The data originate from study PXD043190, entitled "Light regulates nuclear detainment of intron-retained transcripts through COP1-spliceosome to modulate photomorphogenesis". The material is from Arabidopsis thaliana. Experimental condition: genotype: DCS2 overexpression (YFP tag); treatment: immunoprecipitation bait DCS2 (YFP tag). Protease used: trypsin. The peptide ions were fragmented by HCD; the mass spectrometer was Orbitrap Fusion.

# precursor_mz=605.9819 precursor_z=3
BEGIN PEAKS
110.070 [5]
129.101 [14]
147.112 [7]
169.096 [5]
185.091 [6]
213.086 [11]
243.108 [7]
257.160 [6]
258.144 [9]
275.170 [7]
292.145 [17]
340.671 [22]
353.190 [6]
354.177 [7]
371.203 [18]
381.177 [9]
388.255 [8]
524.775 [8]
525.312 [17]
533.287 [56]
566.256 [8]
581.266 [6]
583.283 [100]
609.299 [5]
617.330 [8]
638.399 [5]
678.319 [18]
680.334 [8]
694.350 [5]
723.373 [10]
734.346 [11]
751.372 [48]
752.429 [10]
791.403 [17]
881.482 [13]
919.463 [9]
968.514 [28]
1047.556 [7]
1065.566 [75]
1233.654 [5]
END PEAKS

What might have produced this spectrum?
1. KNQPDPAPSENLHIQK [99%]

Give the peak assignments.
Imm-H (110.070), y1-H2O (129.101), y1 (147.112), internal PA (169.096), internal PS (185.091), internal PD (213.086), internal NQ (243.108), y2-H2O (257.160), y2-NH3 (258.144), y2 (275.170), b5 2+ (292.145), b6 2+ (340.671), b3-H2O (353.190), b3-NH3 (354.177), b3 (371.203), internal PDPA (381.177), y3 (388.255), y9-NH3 2+ (524.775), y4 (525.312), y9 2+ (533.287), b5-NH3 (566.256), b11-NH3 2+ (581.266), b5 (583.283), y11 2+ (617.330), y5 (638.399), internal PSENLH (678.319), b6 (680.334), y13 2+ (723.373), b7-NH3 (734.346), b7 (751.372), y7 (881.482), y8 (968.514), y9-H2O (1047.556), y9 (1065.566), y11 (1233.654)